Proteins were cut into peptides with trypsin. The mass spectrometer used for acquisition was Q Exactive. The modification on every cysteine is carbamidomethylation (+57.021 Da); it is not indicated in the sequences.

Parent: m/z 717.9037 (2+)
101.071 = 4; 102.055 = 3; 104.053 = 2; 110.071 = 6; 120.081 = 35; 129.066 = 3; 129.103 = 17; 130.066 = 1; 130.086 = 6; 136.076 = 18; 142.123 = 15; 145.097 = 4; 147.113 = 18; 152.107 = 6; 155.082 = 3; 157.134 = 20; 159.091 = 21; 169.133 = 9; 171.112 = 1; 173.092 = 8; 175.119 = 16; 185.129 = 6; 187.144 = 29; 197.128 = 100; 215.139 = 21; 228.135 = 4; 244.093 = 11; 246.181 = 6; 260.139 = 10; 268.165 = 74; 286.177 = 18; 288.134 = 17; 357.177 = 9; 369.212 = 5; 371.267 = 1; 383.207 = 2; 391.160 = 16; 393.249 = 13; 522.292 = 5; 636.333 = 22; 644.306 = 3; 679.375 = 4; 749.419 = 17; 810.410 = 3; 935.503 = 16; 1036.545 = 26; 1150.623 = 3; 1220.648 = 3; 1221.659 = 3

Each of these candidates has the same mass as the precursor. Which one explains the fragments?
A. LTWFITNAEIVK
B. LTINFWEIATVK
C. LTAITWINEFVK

Option C: LTAITWINEFVK.

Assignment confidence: firm
Assignments: immonium E 102.055 | immonium F 120.081 | y1-H2O 129.103 | y1-NH3 130.086 | internal TA-CO 145.097 | y1 147.113 | internal TA-H2O 155.082 | internal AI-CO 157.134 | immonium W 159.091 | internal TA 173.092 | internal AI 185.129 | a2 187.144 | b2-H2O 197.128 | b2 215.139 | internal IN 228.135 | internal NE 244.093 | y2 246.181 | internal TW-CO 260.139 | b3-H2O 268.165 | b3 286.177 | internal TW 288.134 | internal INE 357.177 | internal NEF 391.160 | y3 393.249 | y4 522.292 | y5 636.333 | y6 749.419 | y7 935.503 | y8 1036.545